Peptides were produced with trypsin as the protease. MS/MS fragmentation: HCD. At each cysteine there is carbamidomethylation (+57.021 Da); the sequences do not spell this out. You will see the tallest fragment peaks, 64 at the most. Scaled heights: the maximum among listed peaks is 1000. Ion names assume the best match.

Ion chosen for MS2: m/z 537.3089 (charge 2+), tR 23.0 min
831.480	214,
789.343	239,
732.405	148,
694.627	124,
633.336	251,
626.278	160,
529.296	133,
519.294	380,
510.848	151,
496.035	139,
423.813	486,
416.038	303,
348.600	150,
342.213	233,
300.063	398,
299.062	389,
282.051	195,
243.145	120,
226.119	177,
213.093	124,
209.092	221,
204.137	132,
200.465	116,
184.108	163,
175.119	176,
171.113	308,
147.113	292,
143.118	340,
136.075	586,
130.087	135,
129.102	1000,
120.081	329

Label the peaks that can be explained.
y1 +K 147.113 | y2 +G 204.137 | y5 +PFA 519.294 | y6 +N 633.336 | y7 +V 732.405 | y8 +V 831.480 | b2 +NK 243.145 | b3 +V 342.213 | y1-H2O 129.102 | y1-NH3 130.087 | b2-NH3 226.119 | immonium F 120.081

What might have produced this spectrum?
NKVVNPFAGK
Conf.: 99%

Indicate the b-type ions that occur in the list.
b2 and b3.

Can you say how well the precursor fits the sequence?
The theoretical value, m/z 537.3087, yields a relative error of +0.3 ppm.

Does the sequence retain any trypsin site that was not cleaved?
n = 1; after K2.